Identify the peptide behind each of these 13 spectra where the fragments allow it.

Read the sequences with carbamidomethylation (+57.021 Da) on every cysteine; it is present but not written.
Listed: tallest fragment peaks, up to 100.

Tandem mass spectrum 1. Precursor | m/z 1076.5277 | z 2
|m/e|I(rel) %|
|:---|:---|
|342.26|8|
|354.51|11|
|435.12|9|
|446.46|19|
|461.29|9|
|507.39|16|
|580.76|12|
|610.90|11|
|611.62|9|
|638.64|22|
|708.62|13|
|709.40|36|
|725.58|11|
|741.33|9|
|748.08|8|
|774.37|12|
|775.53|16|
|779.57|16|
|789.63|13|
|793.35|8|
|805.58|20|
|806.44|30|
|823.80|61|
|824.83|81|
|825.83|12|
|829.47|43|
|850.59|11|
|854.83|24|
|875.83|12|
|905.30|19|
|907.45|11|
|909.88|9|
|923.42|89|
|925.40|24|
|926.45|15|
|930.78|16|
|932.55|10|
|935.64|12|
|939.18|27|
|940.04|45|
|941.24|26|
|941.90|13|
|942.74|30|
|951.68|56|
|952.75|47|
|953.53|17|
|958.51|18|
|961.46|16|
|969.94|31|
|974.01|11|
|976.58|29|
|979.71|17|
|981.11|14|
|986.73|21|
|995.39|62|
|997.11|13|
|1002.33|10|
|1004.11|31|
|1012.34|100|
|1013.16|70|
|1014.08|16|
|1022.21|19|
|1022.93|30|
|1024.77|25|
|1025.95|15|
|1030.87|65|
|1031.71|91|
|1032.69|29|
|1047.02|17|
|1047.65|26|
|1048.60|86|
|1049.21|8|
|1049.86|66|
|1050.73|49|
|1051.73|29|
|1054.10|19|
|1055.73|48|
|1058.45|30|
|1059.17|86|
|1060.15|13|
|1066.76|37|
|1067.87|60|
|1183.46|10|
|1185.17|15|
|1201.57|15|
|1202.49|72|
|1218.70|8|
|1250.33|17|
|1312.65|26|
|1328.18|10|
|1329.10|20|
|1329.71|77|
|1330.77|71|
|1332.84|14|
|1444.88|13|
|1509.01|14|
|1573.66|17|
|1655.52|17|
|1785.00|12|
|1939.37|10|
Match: no peptide assigned

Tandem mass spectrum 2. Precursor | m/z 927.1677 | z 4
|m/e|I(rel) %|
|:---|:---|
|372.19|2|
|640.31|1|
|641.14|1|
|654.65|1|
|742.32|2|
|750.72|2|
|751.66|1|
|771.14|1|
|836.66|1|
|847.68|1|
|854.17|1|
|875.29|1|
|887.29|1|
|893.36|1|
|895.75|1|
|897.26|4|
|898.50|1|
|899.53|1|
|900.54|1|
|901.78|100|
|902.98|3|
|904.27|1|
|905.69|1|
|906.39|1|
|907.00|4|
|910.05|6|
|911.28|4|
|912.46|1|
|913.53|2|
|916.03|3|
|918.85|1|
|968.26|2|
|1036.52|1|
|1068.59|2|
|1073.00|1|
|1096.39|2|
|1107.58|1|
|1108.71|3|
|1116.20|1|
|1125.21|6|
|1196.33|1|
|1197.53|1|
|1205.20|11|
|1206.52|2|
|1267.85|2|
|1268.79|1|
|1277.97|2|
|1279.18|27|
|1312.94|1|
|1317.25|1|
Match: unassigned

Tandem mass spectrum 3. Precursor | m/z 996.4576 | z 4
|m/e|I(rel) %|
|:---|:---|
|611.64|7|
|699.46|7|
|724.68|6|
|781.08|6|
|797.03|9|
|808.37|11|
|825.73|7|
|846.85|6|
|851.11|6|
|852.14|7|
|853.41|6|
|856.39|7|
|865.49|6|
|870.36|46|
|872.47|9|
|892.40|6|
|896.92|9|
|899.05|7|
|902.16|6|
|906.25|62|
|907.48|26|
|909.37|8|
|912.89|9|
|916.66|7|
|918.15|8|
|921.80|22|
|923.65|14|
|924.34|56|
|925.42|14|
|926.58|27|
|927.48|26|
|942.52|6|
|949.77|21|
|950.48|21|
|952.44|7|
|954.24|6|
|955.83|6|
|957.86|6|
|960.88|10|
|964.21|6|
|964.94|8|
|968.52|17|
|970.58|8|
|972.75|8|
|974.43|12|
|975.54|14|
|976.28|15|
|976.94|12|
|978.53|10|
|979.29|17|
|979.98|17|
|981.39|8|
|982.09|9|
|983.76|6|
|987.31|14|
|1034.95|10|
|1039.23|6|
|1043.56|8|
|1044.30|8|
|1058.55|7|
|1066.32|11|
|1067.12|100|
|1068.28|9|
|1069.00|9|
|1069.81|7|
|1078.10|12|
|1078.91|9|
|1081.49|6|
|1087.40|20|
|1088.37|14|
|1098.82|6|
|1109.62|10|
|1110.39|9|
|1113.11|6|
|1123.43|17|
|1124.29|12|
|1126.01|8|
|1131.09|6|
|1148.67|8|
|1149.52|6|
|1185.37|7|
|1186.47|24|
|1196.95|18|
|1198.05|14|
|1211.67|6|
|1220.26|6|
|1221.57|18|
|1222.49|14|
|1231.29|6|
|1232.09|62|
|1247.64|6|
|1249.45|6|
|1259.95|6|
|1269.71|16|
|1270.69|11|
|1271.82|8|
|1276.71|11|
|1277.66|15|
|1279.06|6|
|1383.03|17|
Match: not identified

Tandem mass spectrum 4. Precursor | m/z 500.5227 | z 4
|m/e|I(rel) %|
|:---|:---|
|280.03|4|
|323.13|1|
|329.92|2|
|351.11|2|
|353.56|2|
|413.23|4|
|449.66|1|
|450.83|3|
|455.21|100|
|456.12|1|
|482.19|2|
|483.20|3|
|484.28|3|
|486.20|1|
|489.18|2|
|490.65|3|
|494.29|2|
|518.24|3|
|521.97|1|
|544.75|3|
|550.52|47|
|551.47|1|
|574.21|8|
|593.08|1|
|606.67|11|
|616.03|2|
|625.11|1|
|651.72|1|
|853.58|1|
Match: no confident match

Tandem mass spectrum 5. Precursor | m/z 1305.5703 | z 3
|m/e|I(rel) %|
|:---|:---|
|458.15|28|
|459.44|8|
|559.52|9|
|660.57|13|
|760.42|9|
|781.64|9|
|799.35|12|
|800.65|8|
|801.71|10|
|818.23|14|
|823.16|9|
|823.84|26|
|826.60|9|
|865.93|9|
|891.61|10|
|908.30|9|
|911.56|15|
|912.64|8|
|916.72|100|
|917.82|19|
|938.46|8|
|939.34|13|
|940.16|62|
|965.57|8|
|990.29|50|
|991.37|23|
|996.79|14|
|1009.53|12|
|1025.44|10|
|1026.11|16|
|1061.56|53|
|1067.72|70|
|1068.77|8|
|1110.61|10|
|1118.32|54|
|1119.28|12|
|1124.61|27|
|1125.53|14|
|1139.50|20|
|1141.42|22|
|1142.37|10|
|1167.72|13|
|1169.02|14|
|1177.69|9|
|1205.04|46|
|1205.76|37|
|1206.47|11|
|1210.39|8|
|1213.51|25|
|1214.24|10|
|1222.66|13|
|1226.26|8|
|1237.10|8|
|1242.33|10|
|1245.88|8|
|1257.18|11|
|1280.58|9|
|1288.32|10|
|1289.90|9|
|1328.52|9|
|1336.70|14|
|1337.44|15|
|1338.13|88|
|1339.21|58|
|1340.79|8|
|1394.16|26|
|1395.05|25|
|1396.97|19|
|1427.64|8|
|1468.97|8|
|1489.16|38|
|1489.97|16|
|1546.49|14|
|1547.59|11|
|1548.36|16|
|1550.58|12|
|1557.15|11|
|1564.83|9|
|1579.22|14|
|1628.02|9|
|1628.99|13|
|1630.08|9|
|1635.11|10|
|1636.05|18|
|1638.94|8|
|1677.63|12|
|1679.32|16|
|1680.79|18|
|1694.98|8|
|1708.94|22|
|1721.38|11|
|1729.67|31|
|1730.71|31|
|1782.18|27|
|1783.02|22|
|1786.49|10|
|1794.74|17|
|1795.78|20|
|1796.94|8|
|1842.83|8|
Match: unassigned

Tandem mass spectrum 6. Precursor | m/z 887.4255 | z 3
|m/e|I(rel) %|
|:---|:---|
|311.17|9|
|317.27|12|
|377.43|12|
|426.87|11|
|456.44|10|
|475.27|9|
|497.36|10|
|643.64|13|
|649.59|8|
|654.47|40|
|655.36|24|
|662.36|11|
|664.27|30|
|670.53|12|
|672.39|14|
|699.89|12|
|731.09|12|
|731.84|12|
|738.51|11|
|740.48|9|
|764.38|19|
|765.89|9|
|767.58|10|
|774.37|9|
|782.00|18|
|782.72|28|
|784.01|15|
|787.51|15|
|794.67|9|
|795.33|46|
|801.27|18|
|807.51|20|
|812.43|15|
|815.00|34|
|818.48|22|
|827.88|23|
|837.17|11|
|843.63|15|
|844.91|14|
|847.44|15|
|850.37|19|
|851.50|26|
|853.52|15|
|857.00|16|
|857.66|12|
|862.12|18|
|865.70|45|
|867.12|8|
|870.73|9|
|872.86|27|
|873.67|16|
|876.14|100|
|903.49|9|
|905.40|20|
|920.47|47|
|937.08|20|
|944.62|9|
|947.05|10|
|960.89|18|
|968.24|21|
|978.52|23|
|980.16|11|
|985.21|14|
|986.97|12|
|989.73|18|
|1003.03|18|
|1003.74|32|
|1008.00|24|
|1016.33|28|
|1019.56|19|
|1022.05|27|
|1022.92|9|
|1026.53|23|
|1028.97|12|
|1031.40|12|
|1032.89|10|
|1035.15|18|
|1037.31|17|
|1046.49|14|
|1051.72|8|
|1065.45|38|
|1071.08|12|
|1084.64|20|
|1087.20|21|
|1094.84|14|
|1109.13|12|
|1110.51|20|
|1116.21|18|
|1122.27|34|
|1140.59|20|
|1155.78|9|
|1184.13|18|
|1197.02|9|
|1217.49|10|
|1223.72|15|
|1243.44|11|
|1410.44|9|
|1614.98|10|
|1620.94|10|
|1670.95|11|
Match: unknown

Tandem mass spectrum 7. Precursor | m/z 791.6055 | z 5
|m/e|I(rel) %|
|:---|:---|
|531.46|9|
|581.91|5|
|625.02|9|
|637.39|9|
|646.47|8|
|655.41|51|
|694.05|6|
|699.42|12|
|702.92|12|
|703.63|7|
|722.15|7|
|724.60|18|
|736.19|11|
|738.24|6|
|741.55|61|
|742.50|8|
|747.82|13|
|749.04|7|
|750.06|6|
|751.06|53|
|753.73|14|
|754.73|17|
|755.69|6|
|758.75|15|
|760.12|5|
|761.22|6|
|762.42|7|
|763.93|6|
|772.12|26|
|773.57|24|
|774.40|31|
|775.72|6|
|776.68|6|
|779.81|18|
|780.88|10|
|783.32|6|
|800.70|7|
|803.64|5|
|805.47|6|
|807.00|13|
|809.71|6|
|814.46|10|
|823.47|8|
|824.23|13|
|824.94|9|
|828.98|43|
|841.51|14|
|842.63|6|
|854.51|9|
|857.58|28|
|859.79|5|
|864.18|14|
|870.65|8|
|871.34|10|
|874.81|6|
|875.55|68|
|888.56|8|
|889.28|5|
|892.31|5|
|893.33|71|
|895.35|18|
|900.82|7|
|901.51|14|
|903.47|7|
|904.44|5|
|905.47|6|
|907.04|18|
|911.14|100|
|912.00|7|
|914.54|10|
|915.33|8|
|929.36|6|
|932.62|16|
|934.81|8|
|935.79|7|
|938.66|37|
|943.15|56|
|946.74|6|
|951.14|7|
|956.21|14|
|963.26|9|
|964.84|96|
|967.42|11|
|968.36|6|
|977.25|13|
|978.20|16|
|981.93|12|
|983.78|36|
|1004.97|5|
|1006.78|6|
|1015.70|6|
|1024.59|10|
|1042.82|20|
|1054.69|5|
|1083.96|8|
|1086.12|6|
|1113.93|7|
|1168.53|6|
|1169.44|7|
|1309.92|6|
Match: no reliable match

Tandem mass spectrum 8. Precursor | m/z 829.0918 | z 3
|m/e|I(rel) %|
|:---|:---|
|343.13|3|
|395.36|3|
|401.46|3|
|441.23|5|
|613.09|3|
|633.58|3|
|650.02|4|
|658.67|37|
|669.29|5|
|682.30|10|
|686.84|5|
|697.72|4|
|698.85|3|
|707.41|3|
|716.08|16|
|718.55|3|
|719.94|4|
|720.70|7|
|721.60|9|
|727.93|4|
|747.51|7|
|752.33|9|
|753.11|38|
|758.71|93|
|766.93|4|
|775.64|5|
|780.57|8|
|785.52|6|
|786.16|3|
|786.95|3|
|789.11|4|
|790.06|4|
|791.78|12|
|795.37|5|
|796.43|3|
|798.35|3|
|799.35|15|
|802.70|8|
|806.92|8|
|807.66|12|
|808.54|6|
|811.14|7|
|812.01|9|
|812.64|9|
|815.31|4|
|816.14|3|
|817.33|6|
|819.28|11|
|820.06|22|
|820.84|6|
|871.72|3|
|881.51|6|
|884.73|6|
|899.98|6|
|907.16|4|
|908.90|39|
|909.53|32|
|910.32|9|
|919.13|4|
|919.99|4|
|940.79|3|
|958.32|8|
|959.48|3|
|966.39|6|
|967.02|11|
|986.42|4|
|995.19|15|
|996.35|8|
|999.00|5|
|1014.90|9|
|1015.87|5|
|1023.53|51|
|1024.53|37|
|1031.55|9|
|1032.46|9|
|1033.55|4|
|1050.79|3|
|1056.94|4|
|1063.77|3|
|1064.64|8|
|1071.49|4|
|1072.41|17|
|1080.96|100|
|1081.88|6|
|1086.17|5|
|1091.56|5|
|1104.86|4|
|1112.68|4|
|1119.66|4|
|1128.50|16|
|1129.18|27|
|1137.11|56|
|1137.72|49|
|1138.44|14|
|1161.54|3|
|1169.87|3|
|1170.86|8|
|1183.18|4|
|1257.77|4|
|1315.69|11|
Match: unknown

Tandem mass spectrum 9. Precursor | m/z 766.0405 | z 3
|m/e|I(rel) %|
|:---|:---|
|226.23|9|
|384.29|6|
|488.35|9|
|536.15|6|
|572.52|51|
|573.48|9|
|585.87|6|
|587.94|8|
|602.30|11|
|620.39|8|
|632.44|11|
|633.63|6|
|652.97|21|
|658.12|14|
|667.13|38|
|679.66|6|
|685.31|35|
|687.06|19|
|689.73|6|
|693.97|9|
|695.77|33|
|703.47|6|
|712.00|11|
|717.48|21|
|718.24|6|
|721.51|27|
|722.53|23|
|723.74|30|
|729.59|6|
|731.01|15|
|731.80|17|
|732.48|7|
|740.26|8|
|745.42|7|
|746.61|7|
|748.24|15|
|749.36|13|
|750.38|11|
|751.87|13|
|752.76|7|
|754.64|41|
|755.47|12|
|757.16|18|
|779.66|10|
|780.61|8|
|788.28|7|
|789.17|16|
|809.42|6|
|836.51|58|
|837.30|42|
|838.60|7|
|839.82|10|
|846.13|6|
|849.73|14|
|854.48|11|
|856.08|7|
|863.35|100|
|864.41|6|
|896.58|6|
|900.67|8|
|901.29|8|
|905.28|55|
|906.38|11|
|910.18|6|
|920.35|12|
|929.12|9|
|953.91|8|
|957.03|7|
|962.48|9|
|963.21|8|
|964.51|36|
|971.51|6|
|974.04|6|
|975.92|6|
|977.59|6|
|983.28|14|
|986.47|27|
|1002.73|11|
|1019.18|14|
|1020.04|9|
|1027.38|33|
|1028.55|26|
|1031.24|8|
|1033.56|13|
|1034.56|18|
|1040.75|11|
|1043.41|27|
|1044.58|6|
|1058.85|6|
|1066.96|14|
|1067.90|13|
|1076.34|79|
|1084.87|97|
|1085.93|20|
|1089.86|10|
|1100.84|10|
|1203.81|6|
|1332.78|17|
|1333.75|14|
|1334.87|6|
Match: no reliable match

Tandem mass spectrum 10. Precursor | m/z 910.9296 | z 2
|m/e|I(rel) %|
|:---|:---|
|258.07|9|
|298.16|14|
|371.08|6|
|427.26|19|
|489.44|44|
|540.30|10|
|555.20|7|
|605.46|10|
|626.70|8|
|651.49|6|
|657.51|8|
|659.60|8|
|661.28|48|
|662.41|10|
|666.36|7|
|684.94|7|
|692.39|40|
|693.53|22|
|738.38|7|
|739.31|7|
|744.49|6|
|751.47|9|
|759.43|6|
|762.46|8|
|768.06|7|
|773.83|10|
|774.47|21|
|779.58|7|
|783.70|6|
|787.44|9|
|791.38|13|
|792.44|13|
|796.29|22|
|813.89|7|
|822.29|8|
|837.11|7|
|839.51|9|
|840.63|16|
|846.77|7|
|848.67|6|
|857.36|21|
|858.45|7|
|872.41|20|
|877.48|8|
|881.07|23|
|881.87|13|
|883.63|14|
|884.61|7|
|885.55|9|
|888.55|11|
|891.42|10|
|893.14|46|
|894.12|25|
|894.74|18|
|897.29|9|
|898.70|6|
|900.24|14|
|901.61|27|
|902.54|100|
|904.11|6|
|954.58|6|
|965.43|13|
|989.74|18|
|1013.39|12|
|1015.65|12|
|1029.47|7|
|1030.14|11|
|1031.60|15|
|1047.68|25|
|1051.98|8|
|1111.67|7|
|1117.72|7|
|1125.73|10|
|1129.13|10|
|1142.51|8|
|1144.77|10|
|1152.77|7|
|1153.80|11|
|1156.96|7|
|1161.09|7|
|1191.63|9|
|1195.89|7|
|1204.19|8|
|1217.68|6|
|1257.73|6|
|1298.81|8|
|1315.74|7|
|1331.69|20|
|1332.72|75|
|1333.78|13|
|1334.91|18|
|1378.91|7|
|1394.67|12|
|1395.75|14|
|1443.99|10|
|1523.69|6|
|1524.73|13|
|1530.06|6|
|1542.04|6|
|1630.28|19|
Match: CHEGGQSYKIGDKWR - 99%
Marked peaks: 298.16 [b2], 427.26 [b3], 489.44 [y3], 651.49 [b6-H2O], 661.28 [y5], 662.41 [y5 13C], 738.38 [b7-H2O], 739.31 [b7-NH3], 762.46 [y13++], 774.47 [y6], 885.55 [y7-NH3], 1029.47 [b9-H2O], 1047.68 [b9 or y8-H2O], 1142.51 [b10-H2O], 1152.77 [y9], 1217.68 [b11], 1315.74 [b12-NH3], 1332.72 [b12], 1333.78 [b12 13C], 1394.67 [y12], 1523.69 [y13]

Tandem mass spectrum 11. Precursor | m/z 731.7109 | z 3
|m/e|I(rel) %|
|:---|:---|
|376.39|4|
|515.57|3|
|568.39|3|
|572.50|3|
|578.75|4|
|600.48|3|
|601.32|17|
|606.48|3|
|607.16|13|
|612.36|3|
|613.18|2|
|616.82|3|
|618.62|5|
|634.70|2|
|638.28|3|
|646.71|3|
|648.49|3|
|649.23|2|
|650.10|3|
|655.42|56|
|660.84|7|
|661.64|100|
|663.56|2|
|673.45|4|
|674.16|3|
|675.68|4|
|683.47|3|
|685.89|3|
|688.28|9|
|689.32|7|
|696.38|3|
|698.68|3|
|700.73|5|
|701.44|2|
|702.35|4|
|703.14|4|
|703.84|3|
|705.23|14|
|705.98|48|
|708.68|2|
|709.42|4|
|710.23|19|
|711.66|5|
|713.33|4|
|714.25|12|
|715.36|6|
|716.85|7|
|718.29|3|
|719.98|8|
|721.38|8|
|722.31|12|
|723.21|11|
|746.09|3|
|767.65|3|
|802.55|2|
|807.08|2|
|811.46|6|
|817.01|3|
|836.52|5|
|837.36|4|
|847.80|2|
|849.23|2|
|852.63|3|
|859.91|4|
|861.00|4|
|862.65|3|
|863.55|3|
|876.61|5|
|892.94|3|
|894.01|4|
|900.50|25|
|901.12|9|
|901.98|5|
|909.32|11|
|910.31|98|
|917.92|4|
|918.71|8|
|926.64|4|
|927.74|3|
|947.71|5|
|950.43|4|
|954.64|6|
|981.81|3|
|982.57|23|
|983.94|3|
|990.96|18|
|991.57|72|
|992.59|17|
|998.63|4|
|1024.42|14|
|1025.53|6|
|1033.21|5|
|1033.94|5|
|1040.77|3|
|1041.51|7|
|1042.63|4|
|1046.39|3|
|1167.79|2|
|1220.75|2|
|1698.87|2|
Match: unassigned

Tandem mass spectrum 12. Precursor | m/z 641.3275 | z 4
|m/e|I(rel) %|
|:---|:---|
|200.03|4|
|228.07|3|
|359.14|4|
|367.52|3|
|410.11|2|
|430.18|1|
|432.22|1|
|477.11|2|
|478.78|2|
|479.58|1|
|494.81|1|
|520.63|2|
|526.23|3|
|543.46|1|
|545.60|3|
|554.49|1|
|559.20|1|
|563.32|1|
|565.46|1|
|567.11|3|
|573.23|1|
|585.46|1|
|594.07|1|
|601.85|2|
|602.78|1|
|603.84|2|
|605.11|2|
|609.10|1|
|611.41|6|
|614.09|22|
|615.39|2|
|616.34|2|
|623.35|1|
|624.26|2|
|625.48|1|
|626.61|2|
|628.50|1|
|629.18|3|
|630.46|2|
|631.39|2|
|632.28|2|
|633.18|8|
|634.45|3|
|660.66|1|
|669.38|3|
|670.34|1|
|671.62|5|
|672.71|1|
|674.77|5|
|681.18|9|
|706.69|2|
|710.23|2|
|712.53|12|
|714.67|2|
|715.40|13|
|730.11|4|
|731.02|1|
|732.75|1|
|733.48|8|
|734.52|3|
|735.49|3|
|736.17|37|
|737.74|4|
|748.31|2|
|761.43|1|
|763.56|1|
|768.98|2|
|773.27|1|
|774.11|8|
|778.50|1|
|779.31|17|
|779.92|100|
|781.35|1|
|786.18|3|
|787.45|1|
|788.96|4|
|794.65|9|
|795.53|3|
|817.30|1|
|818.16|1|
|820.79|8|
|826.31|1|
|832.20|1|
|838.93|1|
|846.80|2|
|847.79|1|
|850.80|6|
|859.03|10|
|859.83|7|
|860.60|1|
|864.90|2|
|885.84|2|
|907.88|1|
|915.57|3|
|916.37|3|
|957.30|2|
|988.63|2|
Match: AHLLAQVIENLECDPKHYQQR - 99%
Marked peaks: 545.60 [b10++], 634.45 [b6], 681.18 [y10++], 715.40 [b7-H2O], 733.48 [b7], 734.52 [b7 13C], 794.65 [y12++], 859.03 [y13++], 915.57 [y14++]

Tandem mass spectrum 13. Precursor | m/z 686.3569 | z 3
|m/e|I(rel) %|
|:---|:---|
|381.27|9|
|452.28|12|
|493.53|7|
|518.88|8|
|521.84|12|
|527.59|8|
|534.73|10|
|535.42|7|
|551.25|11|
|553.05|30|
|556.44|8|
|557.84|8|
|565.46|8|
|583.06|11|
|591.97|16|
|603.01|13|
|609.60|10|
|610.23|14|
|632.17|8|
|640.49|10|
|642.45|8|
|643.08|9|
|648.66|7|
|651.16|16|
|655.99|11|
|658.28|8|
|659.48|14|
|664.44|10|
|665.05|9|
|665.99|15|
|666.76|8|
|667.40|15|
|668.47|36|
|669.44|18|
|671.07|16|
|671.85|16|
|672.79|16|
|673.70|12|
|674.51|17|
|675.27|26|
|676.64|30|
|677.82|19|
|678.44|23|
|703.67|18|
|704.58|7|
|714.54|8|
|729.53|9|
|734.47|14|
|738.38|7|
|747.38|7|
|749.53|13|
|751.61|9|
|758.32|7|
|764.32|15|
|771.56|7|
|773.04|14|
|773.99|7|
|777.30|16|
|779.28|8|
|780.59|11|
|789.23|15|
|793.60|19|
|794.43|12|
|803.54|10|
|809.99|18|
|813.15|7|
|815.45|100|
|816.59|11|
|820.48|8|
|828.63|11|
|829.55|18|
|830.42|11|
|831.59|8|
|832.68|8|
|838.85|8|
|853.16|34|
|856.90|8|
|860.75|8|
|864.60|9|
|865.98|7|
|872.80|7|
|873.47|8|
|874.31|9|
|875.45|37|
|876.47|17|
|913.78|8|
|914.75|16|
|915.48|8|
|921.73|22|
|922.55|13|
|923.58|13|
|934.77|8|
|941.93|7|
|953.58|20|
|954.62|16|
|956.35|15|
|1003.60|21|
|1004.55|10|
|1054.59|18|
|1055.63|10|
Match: TANRLFGDKTCDLLASFK - 99%
Marked peaks: 381.27 [y3], 452.28 [y4], 553.05 [b10++], 556.44 [b5], 565.46 [y5], 591.97 [y10++], 678.44 [y6], 751.61 [y13++], 793.60 [y7], 794.43 [y7 13C], 803.54 [b14++], 873.47 [b16-H2O++], 875.45 [b8], 876.47 [b8 13C], 953.58 [y8], 1003.60 [b9], 1004.55 [b9 13C], 1054.59 [y9], 1055.63 [y9 13C]

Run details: The biological source of the sample is Mus musculus. Data acquired on LTQ Orbitrap Elite. MS2 resolution: low (0.5 m/z tolerance).